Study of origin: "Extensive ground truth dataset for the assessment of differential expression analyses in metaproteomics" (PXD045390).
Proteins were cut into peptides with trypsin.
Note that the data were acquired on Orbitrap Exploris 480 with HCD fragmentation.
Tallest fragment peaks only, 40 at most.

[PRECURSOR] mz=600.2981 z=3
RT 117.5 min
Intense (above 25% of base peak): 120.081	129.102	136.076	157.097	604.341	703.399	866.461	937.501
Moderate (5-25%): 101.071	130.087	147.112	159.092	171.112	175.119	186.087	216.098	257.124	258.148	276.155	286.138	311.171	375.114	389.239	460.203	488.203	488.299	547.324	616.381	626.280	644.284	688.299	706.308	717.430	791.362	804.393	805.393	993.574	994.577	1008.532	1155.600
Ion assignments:
m/z 147.112: y1 +K
m/z 276.155: y2 +E
m/z 389.239: y3 +L
m/z 488.299: y4 +V
m/z 703.399: y6 +SQ
m/z 866.461: y7 +Y
m/z 937.501: y8 +A
m/z 1008.532: y9 +A
m/z 1155.600: y10 +F
m/z 157.097: b2 +GV
m/z 644.284: b7
m/z 791.362: b8 +F
m/z 130.087: y1-NH3
m/z 258.148: y2-H2O
m/z 626.280: b7-H2O
m/z 129.102: a2
m/z 171.112: internal GL
m/z 216.098: internal SQ
m/z 286.138: internal DGL
m/z 375.114: internal SDDG
m/z 101.071: imm(Q)
m/z 120.081: imm(F)
m/z 136.076: imm(Y)
Likeliest peptide: GVSDDGLFAAYSQVLEK - 99%
Calculated monoisotopic mass: 1797.8785 Da; Mass error: -3.3 ppm; Cleavages seen: 10 of 16; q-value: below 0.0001; Measured neutral mass: 1797.872 Da